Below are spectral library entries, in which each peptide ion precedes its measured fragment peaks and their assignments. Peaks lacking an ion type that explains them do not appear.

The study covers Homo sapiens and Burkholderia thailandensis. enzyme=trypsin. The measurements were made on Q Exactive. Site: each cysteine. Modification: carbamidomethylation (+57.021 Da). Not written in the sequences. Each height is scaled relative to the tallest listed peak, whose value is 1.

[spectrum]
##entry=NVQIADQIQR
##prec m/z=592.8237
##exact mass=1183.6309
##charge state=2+
mz | int | assignment
:-: | :-: | :-:
186.124 | 1.00 | a2
730.384 | 0.83 | y6
843.469 | 0.58 | y7
971.528 | 0.56 | y8
342.177 | 0.39 | b3
214.119 | 0.33 | b2
477.262 | 0.31 | y8-H2O(2+)
544.320 | 0.27 | y4
659.347 | 0.25 | y5
101.071 | 0.24 | immonium Q
954.504 | 0.20 | y8-NH3
175.119 | 0.16 | y1
303.178 | 0.13 | y2
214.154 | 0.11 | internal QI-CO
416.262 | 0.09 | y3
953.518 | 0.07 | y8-H2O
228.134 | 0.07 | internal VQ
242.150 | 0.06 | internal QI
455.262 | 0.06 | b4
286.151 | 0.05 | y2-NH3
325.150 | 0.04 | b3-NH3
527.295 | 0.04 | y4-NH3
428.215 | 0.04 | internal QIAD
315.131 | 0.03 | internal ADQ
Confidence: 0.99

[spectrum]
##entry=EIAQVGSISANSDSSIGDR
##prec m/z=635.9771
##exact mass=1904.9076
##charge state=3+
mz | int | assignment
:-: | :-: | :-:
634.316 | 1.00 | y6
215.139 | 0.77 | a2
749.342 | 0.72 | y7
836.375 | 0.69 | y8
950.419 | 0.62 | y9
200.103 | 0.61 | internal AQ
347.167 | 0.60 | y3
175.119 | 0.44 | y1
547.284 | 0.42 | y5
424.219 | 0.36 | b4-H2O
460.252 | 0.36 | y4
243.134 | 0.34 | b2
1108.489 | 0.32 | y11
933.396 | 0.29 | y9-NH3
1091.467 | 0.27 | y11-NH3
296.161 | 0.27 | b3-H2O
523.288 | 0.24 | b5-H2O
1021.459 | 0.22 | y10
313.187 | 0.21 | internal IAQ
442.230 | 0.18 | b4
667.341 | 0.17 | b7-H2O
1004.431 | 0.16 | y10-NH3
541.298 | 0.16 | b5
159.076 | 0.16 | internal SA
685.352 | 0.15 | b7
225.124 | 0.15 | b2-H2O
131.082 | 0.13 | internal SA-CO
186.087 | 0.13 | internal AN
273.119 | 0.13 | y2-NH3
202.082 | 0.12 | internal NS
932.408 | 0.12 | y9-H2O
1090.473 | 0.12 | y11-H2O
173.128 | 0.11 | internal SI-CO
101.071 | 0.11 | immonium Q
183.113 | 0.11 | internal SI-H2O
201.124 | 0.10 | internal SI
780.425 | 0.10 | b8-H2O
299.171 | 0.09 | internal AQV
Confidence: 0.99

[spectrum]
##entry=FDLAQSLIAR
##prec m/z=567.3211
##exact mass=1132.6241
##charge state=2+
mz | int | assignment
:-: | :-: | :-:
758.453 | 1.00 | y7
120.081 | 0.90 | immonium F
687.415 | 0.87 | y6
263.103 | 0.72 | b2
559.356 | 0.66 | y5
871.538 | 0.49 | y8
235.108 | 0.32 | a2
376.186 | 0.29 | b3
175.119 | 0.22 | y1
986.566 | 0.20 | y9
246.156 | 0.18 | y2
670.388 | 0.14 | y6-NH3
359.240 | 0.14 | y3
472.326 | 0.13 | y4
185.129 | 0.12 | internal LA
157.134 | 0.11 | internal LA-CO
335.208 | 0.09 | y6-H2O(2+)
101.072 | 0.09 | immonium Q
300.154 | 0.08 | internal DLA
201.124 | 0.08 | internal SL
229.119 | 0.07 | internal DL
669.404 | 0.07 | y6-H2O
447.223 | 0.05 | b4
200.104 | 0.05 | internal AQ
741.427 | 0.05 | y7-NH3
Confidence: 0.99

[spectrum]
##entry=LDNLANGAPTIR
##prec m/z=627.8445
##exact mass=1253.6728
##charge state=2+
mz | int | assignment
:-: | :-: | :-:
799.442 | 1.00 | y8
728.406 | 0.82 | y7
343.161 | 0.60 | b3
614.362 | 0.44 | y6
486.304 | 0.43 | y4
200.139 | 0.17 | internal NL-CO
912.528 | 0.16 | y9
229.118 | 0.15 | b2
428.250 | 0.15 | a4
187.144 | 0.14 | internal TI-CO
228.134 | 0.11 | internal NL
557.341 | 0.11 | y5
175.119 | 0.11 | y1
414.198 | 0.09 | internal DNLA
230.077 | 0.09 | internal DN
782.417 | 0.08 | y8-NH3
711.379 | 0.08 | y7-NH3
456.245 | 0.07 | b4
469.277 | 0.07 | y4-NH3
215.139 | 0.07 | internal TI
1026.570 | 0.06 | y10
201.124 | 0.06 | a2
315.166 | 0.05 | a3
299.171 | 0.05 | y6-NH3(2+)
1141.601 | 0.05 | y11
527.281 | 0.04 | b5
510.257 | 0.04 | b5-NH3
Confidence: 0.99

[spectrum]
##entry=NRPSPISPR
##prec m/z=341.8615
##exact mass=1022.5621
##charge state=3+
mz | int | assignment
:-: | :-: | :-:
455.236 | 1.00 | b4
359.204 | 0.91 | y3
175.119 | 0.45 | y1
437.226 | 0.43 | b4-H2O
472.288 | 0.27 | y4
272.173 | 0.22 | y2
271.151 | 0.16 | b2
276.648 | 0.15 | b5(2+)
427.241 | 0.14 | a4
254.124 | 0.13 | b2-NH3
569.341 | 0.11 | y5
267.642 | 0.08 | b5-H2O(2+)
255.147 | 0.08 | y2-NH3
228.122 | 0.07 | b4(2+)
285.174 | 0.06 | y5(2+)
158.092 | 0.05 | y1-NH3
112.087 | 0.05 | immonium R-NH3
185.092 | 0.04 | internal PS
157.097 | 0.04 | internal PS-CO
184.606 | 0.04 | b3(2+)
276.168 | 0.04 | y5-H2O(2+)
350.195 | 0.04 | b3-H2O
Confidence: 0.99